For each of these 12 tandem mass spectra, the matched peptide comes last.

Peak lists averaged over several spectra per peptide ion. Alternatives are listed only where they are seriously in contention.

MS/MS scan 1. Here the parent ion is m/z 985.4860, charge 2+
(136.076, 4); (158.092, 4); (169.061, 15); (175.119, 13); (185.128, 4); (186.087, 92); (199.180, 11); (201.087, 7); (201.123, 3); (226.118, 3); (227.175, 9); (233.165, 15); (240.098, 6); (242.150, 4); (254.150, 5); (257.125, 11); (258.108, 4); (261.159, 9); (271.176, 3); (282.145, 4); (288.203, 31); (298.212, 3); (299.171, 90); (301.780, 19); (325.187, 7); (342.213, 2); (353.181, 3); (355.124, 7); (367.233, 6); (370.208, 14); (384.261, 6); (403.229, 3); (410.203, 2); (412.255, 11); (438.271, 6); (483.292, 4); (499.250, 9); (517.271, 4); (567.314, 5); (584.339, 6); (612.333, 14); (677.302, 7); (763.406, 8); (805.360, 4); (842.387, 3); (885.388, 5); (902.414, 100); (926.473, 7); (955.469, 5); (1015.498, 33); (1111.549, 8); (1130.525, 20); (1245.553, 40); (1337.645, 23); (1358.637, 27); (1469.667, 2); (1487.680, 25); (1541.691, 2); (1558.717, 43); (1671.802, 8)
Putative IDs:
#1 GQLIAEIDDLPQC(+57.02)NDLR (prob. 0.99)
Ions assigned:
175.119,y(1)
288.203,y(2)
403.229,y(3)
517.271,y(4)
677.302,y(5)
805.360,y(6)
902.414,y(7)
1015.498,y(8)
1130.525,y(9)
1245.553,y(10)
1358.637,y(11)
1487.680,y(12)
1558.717,y(13)
1671.802,y(14)
186.087,b(2)
299.171,b(3)
412.255,b(4)
483.292,b(5)
612.333,b(6)
955.469,b(9)
885.388,y(7)-NH3
1469.667,y(12)-H2O
1541.691,y(13)-NH3
169.061,b(2)-NH3
282.145,b(3)-NH3
158.092,a(2)
271.176,a(3)
384.261,a(4)
584.339,a(6)
185.128,int(IA)
199.180,int(LI-CO)
201.087,int(AE)
226.118,int(PQ)
227.175,int(LI)
242.150,int(QL)
298.212,int(LIA)

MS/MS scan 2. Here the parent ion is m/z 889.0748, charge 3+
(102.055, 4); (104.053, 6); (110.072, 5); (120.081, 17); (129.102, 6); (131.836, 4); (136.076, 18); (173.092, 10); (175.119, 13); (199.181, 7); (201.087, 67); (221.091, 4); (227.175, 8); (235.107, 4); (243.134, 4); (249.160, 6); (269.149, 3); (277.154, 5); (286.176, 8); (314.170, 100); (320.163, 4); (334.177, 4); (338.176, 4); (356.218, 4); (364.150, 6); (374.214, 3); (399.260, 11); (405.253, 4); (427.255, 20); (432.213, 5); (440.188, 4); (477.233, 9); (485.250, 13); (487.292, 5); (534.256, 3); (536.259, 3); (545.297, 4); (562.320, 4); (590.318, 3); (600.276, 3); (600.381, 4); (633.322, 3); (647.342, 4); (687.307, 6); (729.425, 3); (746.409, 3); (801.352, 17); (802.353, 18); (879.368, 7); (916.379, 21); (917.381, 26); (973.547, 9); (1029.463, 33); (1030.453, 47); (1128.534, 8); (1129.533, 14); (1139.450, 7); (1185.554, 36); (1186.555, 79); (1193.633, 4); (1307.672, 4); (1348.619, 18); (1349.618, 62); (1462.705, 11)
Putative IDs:
#1 HQQAADNNMEFAN(+0.98)YGPFELLQAR (prob. 0.90)
Ions assigned:
175.119,y(1)
374.214,y(3)
600.381,y(5)
729.425,y(6)
973.547,y(8)
1193.633,y(10)
536.259,b(5)
879.368,b(8)
440.188,b(8)(2+)
1139.450,b(10)
102.055,imm E
104.053,imm M
110.072,imm H
120.081,imm F
136.076,imm Y

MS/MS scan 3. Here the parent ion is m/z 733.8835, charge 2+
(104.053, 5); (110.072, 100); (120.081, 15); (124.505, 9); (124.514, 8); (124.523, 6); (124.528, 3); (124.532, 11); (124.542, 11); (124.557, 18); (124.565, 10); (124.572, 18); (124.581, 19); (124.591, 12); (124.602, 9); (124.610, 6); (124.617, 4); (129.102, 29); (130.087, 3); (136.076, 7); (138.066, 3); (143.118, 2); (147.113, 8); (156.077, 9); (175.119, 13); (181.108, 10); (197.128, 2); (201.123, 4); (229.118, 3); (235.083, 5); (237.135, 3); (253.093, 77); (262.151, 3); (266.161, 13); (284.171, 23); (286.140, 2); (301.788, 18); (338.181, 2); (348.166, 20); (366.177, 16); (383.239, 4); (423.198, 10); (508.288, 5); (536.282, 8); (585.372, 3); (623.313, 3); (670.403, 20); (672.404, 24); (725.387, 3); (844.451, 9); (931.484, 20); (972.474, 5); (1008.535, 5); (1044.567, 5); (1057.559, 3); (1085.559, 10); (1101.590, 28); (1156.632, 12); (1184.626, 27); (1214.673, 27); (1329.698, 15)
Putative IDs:
#1 HDIGLSGDSPLLSR (prob. 0.99)
Ions assigned:
175.119,y(1)
262.151,y(2)
585.372,y(5)
672.404,y(6)
844.451,y(8)
931.484,y(9)
1044.567,y(10)
1101.590,y(11)
1214.673,y(12)
1329.698,y(13)
253.093,b(2)
366.177,b(3)
423.198,b(4)
536.282,b(5)
623.313,b(6)
235.083,b(2)-H2O
348.166,b(3)-H2O
338.181,a(3)
508.288,a(5)
201.123,int(LS)
229.118,int(DI)
286.140,int(DIG)
110.072,imm H

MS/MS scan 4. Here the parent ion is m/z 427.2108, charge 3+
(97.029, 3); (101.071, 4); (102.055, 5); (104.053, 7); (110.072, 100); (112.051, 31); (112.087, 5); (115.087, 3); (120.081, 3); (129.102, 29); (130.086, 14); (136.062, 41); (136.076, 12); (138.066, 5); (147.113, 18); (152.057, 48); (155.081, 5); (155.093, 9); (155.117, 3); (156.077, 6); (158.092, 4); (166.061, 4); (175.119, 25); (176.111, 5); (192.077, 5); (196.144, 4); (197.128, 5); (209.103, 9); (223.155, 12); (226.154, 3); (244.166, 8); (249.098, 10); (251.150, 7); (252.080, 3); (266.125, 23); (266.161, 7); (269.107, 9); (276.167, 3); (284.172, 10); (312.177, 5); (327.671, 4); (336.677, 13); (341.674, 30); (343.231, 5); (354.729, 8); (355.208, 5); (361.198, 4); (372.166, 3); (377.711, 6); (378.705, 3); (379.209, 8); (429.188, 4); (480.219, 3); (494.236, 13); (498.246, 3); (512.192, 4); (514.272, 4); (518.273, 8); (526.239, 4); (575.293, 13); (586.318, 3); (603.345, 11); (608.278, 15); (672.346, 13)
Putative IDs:
#1 HQIDNPGYAHK (prob. 0.99)
Ions assigned:
147.113,y(1)
284.172,y(2)
355.208,y(3)
518.273,y(4)
575.293,y(5)
672.346,y(6)
336.677,y(6)(2+)
266.125,b(2)
379.209,b(3)
494.236,b(4)
608.278,b(5)
129.102,y(1)-H2O
130.086,y(1)-NH3
266.161,y(2)-H2O
249.098,b(2)-NH3
361.198,b(3)-H2O
155.081,int(PG)
209.103,int(AH)
372.166,int(YAH)
429.188,int(GYAH)
526.239,int(PGYAH)
101.071,imm Q
110.072,imm H
136.076,imm Y

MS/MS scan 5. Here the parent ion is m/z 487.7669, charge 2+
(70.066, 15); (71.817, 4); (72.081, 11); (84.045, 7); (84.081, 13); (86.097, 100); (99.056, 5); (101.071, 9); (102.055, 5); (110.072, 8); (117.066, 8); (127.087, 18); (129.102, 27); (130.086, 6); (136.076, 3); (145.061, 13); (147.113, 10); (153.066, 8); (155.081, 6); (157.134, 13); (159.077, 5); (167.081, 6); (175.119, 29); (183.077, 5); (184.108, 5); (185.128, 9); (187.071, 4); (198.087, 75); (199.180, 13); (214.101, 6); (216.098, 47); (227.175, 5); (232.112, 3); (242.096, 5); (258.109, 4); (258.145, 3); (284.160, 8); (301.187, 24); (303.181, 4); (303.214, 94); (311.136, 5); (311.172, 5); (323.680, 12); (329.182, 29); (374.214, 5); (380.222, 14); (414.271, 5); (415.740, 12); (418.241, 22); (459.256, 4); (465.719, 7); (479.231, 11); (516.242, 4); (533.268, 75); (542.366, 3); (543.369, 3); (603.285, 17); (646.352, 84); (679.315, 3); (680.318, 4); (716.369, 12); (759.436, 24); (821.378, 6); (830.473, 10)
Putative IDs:
#1 GSALIN(+0.98)DKR (prob. 0.99)
Ions assigned:
175.119,y(1)
303.214,y(2)
418.241,y(3)
533.268,y(4)
646.352,y(5)
323.680,y(5)(2+)
759.436,y(6)
380.222,y(6)(2+)
830.473,y(7)
415.740,y(7)(2+)
459.256,y(8)(2+)
145.061,b(2)
216.098,b(3)
329.182,b(4)
516.242,y(4)-NH3
198.087,b(3)-H2O
311.172,b(4)-H2O
117.066,a(2)
301.187,a(4)
157.134,int(AL-CO)
159.077,int(SA)
185.128,int(AL)
199.180,int(LI-CO)
227.175,int(LI)
84.081,imm K-NH3
86.097,imm L/I

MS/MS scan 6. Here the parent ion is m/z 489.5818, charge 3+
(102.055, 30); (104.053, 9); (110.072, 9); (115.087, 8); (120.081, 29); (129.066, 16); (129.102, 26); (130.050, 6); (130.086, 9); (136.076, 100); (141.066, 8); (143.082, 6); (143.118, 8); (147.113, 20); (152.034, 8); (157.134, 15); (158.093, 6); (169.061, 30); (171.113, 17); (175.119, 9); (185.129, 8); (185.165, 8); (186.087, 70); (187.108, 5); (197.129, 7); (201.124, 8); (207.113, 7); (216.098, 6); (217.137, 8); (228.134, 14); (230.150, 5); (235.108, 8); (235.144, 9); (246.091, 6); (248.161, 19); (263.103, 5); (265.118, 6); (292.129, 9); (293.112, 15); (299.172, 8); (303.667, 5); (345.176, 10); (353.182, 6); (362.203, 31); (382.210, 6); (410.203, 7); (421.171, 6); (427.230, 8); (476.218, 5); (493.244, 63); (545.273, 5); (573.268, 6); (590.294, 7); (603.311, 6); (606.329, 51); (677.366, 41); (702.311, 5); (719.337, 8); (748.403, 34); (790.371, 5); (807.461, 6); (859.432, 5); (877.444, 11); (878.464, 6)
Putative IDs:
#1 GQIGAYEAALMNTK (prob. 0.99)
Ions assigned:
147.113,y(1)
248.161,y(2)
362.203,y(3)
493.244,y(4)
606.329,y(5)
303.667,y(5)(2+)
677.366,y(6)
748.403,y(7)
877.444,y(8)
186.087,b(2)
299.172,b(3)
427.230,b(5)
590.294,b(6)
719.337,b(7)
790.371,b(8)
129.102,y(1)-H2O
130.086,y(1)-NH3
230.150,y(2)-H2O
345.176,y(3)-NH3
476.218,y(4)-NH3
859.432,y(8)-H2O
169.061,b(2)-NH3
410.203,b(5)-NH3
573.268,b(6)-NH3
702.311,b(7)-NH3
158.093,a(2)
115.087,int(AA-CO)
129.066,int(GA)
143.082,int(AA)
143.118,int(IG-CO)
157.134,int(AL-CO)
171.113,int(IG)
185.129,int(AL)
207.113,int(AY-CO)
216.098,int(NT)
235.108,int(AY)
246.091,int(MN)
265.118,int(YE-CO)
292.129,int(GAY)
293.112,int(YE)
421.171,int(GAYE)
102.055,imm E
104.053,imm M
136.076,imm Y

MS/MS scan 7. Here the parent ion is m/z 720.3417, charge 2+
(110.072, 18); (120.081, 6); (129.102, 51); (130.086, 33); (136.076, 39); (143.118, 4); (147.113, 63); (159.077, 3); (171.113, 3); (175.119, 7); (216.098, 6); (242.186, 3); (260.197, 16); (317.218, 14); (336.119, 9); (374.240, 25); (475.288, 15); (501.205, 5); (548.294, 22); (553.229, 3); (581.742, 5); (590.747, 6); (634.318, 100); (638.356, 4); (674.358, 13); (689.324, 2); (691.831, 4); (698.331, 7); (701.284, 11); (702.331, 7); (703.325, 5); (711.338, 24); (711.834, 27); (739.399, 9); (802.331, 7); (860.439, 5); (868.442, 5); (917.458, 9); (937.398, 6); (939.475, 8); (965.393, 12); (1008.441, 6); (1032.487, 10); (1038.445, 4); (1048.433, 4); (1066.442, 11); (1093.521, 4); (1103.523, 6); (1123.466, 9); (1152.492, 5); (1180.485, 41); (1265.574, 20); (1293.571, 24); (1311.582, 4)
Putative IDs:
#1 GN(+0.98)GDRAETYTGGLK (prob. 0.99)
Ions assigned:
147.113,y(1)
260.197,y(2)
317.218,y(3)
374.240,y(4)
475.288,y(5)
638.356,y(6)
739.399,y(7)
868.442,y(8)
939.475,y(9)
548.294,y(10)(2+)
634.318,y(12)(2+)
691.831,y(13)(2+)
501.205,b(5)
701.284,b(7)
802.331,b(8)
965.393,b(9)
1066.442,b(10)
1123.466,b(11)
1180.485,b(12)
590.747,b(12)(2+)
1293.571,b(13)
129.102,y(1)-H2O
130.086,y(1)-NH3
242.186,y(2)-H2O
1048.433,b(10)-H2O
553.229,b(11)-H2O(2+)
581.742,b(12)-H2O(2+)
937.398,a(9)
1038.445,a(10)
1152.492,a(12)
1265.574,a(13)
711.338,p-H2O(2+)
711.834,p-NH3(2+)
143.118,int(GL-CO)
159.077,int(TG)
171.113,int(GL)
216.098,int(TGG)
136.076,imm Y

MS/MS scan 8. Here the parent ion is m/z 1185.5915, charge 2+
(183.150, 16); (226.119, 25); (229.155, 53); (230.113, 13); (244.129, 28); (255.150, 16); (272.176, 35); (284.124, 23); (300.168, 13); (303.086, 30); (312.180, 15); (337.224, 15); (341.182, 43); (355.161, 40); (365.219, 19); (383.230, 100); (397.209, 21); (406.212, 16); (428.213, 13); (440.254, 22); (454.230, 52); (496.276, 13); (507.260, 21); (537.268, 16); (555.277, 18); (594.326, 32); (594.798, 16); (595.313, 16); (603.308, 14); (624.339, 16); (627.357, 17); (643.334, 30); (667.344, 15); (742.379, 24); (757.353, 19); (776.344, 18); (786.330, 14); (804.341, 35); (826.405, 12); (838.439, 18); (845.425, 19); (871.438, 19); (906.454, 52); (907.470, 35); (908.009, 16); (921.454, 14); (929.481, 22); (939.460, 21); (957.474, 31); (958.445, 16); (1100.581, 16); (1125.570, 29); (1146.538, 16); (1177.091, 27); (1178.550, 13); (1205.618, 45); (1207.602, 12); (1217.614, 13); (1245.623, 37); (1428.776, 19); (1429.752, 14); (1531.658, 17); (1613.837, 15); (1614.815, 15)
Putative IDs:
#1 GSFAAAADELGRVPSALSYTMQK (prob. 0.90)
Ions assigned:
406.212,y(3)
507.260,y(4)
757.353,y(6)
1125.570,y(10)
1146.538,b(12)
1245.623,b(13)
1613.837,b(17)
1207.602,y(11)-NH3
742.379,b(16)-NH3(2+)
1217.614,a(13)
1177.091,p-NH3(2+)
1614.815,b(17) M+1

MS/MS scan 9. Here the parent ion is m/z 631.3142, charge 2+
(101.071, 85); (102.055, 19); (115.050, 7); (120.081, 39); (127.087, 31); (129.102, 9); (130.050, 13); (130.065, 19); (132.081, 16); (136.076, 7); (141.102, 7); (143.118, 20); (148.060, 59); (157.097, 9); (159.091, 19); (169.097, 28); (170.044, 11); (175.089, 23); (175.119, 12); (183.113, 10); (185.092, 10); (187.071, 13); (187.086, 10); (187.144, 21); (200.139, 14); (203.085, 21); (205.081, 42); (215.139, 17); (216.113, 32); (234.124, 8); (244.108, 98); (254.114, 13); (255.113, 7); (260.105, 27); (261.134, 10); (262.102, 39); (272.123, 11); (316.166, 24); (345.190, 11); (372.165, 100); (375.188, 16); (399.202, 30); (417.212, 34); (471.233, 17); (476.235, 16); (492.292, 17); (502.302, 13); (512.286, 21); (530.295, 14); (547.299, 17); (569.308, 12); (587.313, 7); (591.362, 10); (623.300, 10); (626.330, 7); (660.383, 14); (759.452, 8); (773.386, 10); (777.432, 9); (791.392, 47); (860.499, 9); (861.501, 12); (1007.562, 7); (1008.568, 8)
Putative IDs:
#1 GWQVPAFTLGGE (prob. 0.99)
Ions assigned:
148.060,y(1)
205.081,y(2)
262.102,y(3)
375.188,y(4)
476.235,y(5)
623.300,y(6)
791.392,y(8)
244.108,b(2)
372.165,b(3)
471.233,b(4)
130.050,y(1)-H2O
187.071,y(2)-H2O
773.386,y(8)-H2O
216.113,a(2)
115.050,int(GG)
141.102,int(PA-CO)
169.097,int(PA)
187.144,int(TL-CO)
215.139,int(TL)
316.166,int(PAF)
417.212,int(PAFT)
530.295,int(PAFTL)
587.313,int(PAFTLG)
101.071,imm Q
102.055,imm E
120.081,imm F
159.091,imm W

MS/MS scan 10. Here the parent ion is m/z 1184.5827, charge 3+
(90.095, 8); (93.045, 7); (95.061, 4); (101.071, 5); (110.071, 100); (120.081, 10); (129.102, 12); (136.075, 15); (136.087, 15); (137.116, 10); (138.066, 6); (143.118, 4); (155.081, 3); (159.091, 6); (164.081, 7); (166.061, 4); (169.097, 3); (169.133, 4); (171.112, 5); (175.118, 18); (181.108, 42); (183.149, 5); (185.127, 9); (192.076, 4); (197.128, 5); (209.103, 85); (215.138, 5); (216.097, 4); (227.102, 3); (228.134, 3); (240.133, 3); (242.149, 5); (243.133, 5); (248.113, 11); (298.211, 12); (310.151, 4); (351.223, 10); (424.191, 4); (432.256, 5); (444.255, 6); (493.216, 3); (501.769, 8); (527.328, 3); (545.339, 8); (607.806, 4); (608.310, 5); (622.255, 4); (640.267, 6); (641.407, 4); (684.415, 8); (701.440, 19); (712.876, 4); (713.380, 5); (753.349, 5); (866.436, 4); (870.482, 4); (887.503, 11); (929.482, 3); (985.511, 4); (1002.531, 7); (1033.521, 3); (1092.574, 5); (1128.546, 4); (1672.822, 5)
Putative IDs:
#1 HATNSELLC(+57.02)EAFLHAFTGQPLPDDADLRKER (prob. 0.99)
Ions assigned:
175.118,y(1)
432.256,y(3)
701.440,y(5)
351.223,y(5)(2+)
887.503,y(7)
444.255,y(7)(2+)
1002.531,y(8)
501.769,y(8)(2+)
607.806,y(10)(2+)
712.876,y(12)(2+)
929.482,y(16)(2+)
1033.521,y(18)(2+)
209.103,b(2)
310.151,b(3)
424.191,b(4)
640.267,b(6)
753.349,b(7)
866.436,b(8)
684.415,y(5)-NH3
870.482,y(7)-NH3
985.511,y(8)-NH3
493.216,b(5)-H2O
622.255,b(6)-H2O
181.108,a(2)
215.138,int(EL-CO)
216.097,int(TN)
243.133,int(EL)
527.328,int(LRKE)
101.071,imm Q
110.071,imm H
120.081,imm F
608.310,y(10)(2+) M+1
713.380,y(12)(2+) M+1

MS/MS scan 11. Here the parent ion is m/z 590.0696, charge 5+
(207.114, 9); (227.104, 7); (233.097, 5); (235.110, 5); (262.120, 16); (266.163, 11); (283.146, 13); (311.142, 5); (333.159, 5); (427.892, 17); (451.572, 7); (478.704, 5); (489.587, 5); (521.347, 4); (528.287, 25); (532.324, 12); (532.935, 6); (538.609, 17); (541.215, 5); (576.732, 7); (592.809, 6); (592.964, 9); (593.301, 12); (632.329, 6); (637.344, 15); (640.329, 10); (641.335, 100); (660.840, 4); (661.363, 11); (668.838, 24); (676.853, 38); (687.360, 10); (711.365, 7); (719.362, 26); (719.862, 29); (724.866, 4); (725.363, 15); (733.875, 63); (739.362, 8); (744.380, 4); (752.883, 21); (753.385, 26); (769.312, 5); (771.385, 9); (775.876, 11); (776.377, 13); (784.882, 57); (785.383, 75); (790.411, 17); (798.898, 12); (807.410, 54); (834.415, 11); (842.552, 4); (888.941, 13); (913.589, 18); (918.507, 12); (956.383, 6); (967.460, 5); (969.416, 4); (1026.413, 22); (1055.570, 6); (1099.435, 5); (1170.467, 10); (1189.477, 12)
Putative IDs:
#1 GSGEWHGSWDAYFNAPEHKEEGATKR (prob. 0.90)
Ions assigned:
532.324,y(5)
661.363,y(6)
790.411,y(7)
918.507,y(8)
1055.570,y(9)
528.287,y(9)(2+)
592.809,y(10)(2+)
641.335,y(11)(2+)
427.892,y(11)(3+)
676.853,y(12)(2+)
451.572,y(12)(3+)
733.875,y(13)(2+)
489.587,y(13)(3+)
807.410,y(14)(2+)
538.609,y(14)(3+)
888.941,y(15)(2+)
592.964,y(15)(3+)
1099.435,b(10)
1170.467,b(11)
632.329,y(11)-H2O(2+)
724.866,y(13)-H2O(2+)
725.363,y(13)-NH3(2+)
798.898,y(14)-NH3(2+)
541.215,b(10)-H2O(2+)
576.732,b(11)-H2O(2+)
207.114,int(AY-CO)
227.104,int(PE)
235.110,int(AY)
262.120,int(FN)
266.163,int(HK)
283.146,int(NAP)
311.142,int(YF)
333.159,int(FNA)
593.301,y(15)(3+) M+1

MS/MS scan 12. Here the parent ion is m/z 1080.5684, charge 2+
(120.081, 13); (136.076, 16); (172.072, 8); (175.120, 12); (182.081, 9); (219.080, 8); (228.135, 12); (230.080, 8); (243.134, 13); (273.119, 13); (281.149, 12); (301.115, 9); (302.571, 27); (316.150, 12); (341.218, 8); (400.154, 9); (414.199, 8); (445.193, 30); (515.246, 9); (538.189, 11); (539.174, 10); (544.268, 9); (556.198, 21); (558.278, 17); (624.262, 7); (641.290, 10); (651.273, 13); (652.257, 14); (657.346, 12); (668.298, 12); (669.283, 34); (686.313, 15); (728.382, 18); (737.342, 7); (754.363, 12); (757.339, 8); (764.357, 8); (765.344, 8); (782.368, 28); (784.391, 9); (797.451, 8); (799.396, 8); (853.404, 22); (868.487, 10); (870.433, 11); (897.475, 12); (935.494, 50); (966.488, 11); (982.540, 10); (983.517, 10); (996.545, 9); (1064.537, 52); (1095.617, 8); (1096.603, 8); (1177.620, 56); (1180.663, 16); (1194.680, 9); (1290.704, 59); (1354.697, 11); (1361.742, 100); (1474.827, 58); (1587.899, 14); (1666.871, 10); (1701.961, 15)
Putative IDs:
#1 GNTGENLLALLEGRLDNVVY (prob. 0.99)
Ions assigned:
182.081,y(1)
281.149,y(2)
935.494,y(8)
1064.537,y(9)
1177.620,y(10)
1290.704,y(11)
1361.742,y(12)
1474.827,y(13)
1587.899,y(14)
1701.961,y(15)
172.072,b(2)
273.119,b(3)
686.313,b(7)
799.396,b(8)
870.433,b(9)
983.517,b(10)
1096.603,b(11)
1666.871,b(16)
556.198,b(6)-NH3
668.298,b(7)-H2O
669.283,b(7)-NH3
782.368,b(8)-NH3
853.404,b(9)-NH3
966.488,b(10)-NH3
228.135,int(NL)
230.080,int(DN)
243.134,int(LE)
301.115,int(GEN)
341.218,int(NLL)
414.199,int(GENL)
136.076,imm Y

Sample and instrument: The sample originates from Escherichia coli. The experiment used HCD for fragmentation.